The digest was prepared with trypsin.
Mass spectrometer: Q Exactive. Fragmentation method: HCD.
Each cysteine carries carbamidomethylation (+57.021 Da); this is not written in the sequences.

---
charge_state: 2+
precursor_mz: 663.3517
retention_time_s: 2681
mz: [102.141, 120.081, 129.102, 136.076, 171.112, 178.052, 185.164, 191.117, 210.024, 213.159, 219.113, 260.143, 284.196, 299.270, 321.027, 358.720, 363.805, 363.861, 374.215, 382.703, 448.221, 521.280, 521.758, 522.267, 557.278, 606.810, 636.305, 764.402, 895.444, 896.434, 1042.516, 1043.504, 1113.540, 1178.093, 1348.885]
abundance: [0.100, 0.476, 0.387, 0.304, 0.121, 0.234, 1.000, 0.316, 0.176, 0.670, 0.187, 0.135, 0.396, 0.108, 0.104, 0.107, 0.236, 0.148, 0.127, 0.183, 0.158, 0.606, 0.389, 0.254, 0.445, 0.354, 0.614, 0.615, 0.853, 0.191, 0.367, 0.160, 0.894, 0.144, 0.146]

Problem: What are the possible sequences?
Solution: LVAFMKDFQAR, probable, 90%

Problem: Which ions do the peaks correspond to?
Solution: 374.215 -> y3 | 521.280 -> y4 | 636.305 -> y5 | 764.402 -> y6 | 382.703 -> y6^2 | 895.444 -> y7 | 448.221 -> y7^2 | 1042.516 -> y8 | 521.758 -> y8^2 | 1113.540 -> y9 | 557.278 -> y9^2 | 606.810 -> y10^2 | 213.159 -> b2 | 284.196 -> b3 | 185.164 -> a2 | 171.112 -> int(VA) | 191.117 -> int(AF-28) | 219.113 -> int(AF) | 260.143 -> int(MK) | 120.081 -> Imm-F

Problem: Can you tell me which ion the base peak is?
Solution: m/z: 185.164 | Ion: a2 | Description: the first 2 residues (LV), charge 1+, minus CO

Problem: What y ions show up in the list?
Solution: y3, y4, y5, y6, y7, y8, y9 and y10.

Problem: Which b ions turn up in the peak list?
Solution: b2 and b3.